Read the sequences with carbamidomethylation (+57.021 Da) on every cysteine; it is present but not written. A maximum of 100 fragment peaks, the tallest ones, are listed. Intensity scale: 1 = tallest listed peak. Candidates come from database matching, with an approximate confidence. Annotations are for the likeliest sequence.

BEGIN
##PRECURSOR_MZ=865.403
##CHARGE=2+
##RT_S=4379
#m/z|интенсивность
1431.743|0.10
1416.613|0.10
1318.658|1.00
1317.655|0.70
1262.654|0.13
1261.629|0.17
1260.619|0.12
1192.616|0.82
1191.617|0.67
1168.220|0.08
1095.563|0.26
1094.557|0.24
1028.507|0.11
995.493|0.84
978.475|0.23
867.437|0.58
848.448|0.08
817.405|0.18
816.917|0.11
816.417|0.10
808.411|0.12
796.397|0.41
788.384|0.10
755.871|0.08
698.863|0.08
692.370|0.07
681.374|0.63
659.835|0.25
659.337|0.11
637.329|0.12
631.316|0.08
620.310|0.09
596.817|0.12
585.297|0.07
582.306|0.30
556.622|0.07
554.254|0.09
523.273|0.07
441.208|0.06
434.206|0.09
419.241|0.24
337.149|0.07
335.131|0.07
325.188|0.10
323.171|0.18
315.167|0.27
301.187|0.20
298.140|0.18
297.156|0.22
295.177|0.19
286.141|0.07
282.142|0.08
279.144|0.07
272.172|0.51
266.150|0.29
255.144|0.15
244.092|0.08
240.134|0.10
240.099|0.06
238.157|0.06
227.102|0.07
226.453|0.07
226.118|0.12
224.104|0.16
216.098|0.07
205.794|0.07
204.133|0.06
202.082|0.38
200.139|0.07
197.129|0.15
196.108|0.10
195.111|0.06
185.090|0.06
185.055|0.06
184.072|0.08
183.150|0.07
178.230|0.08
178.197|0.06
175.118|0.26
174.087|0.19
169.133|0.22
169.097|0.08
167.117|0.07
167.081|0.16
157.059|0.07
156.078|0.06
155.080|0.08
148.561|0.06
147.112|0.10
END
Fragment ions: 169.133 (internal-PV-CO); 174.087 (a2); 175.118 (y1); 184.072 (b2-H2O); 185.055 (b2-NH3); 197.129 (internal-PV); 202.082 (b2); 255.144 (y2-NH3); 272.172 (y2); 286.141 (internal-ADV); 297.156 (b3-H2O); 298.140 (b3-NH3); 315.167 (b3); 325.188 (internal-PVQ); 419.241 (y3); 441.208 (b5-H3PO4); 582.306 (y4); 637.329 (b7-H3PO4); 659.337 (y12-H3PO4²⁺); 681.374 (y5); 796.397 (y6); 816.417 (p-H3PO4²⁺); 816.917 (p-H3PO4²⁺ M+1); 867.437 (y7); 978.475 (y8-NH3); 995.493 (y8); 1094.557 (y9); 1095.563 (y9 M+1); 1191.617 (y10); 1192.616 (y10 M+1); 1317.655 (y12-H3PO4); 1318.658 (y12-H3PO4 M+1)
Hits:
* NSLGS[+79.9663]PVQADVYFPR, probability 99%
Formula: C74H113N20O26P; Theoretical neutral mass: 1728.7873 Da; Explained intensity: 64%; Neutral mass: 1728.791 Da; Cleavage: one end was not made by the enzyme; Order taken from the database: N1-S2, G4-S5

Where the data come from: The analysed material came from Mus musculus. Experimental condition: strain: C57; material: sensorimotor cortex homogenate; treatment: alpha-synuclein preformed fibrils; time: 3 months post-injection; extract: phosphopeptide enrichment (PolyMAC). Proteins were cut into peptides with trypsin. Mass spectrometer Orbitrap Fusion Lumos, fragmentation HCD.